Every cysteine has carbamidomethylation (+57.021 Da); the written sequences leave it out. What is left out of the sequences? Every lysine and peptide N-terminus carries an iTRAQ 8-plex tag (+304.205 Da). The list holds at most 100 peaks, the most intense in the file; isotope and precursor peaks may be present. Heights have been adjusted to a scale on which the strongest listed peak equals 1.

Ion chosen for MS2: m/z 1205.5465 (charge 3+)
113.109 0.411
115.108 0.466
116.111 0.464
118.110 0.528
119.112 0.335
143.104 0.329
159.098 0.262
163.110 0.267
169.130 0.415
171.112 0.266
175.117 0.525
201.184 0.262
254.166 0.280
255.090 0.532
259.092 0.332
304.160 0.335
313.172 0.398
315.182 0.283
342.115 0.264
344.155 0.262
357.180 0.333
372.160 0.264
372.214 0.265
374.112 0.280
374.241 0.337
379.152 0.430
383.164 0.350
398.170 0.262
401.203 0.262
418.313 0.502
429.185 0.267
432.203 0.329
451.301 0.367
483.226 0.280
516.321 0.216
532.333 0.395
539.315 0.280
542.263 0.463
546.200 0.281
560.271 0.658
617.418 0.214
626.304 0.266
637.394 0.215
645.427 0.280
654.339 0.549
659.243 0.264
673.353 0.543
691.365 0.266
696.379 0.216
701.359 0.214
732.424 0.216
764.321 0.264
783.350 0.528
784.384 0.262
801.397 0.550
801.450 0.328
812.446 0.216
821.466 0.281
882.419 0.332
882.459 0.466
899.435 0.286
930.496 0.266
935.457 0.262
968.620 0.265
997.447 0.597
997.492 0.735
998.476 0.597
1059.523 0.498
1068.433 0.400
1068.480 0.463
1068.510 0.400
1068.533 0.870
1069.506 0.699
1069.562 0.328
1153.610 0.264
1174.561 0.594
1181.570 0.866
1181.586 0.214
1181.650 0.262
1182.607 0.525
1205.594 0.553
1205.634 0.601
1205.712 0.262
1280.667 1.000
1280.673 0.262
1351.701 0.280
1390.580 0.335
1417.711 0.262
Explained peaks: y1 at 175.117 | y2 at 304.160 | y4 at 560.271 | y5 at 673.353 | y8 at 1059.523 | y11 at 1390.580 | b2 at 539.315 | b3 at 654.339 | b5 at 882.459 | b6 at 997.492 | b7 at 1068.510 | b8 at 1181.586 | b9 at 1280.667 | b10 at 1351.701 | y4-H2O at 542.263 | y6-NH3 at 784.384 | reporter at 113.109 | reporter at 115.108 | reporter at 116.111 | reporter at 118.110 | reporter at 119.112
Hits:
* SFDEVDAIVASDSNIIEDTDDEEQLQQER	high
Theoretical neutral mass: 3613.6698 Da; Share of listed intensity explained: 29%; Backbone bonds with an ion: 14 of 28; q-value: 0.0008; Measured neutral mass: 3613.618 Da; Residues the ladder does not order: S1-F2, E4-V5, S11-D18, T19-D21, E22-Q24

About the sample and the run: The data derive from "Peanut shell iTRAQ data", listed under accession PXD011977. Species: Arachis hypogaea. The sample: run type: fraction series; material: shell; extract: high-pH reversed-phase peptide fraction; itraq channels: mixed treatment conditions. Digestion protease: trypsin. Instrument = TripleTOF 5600.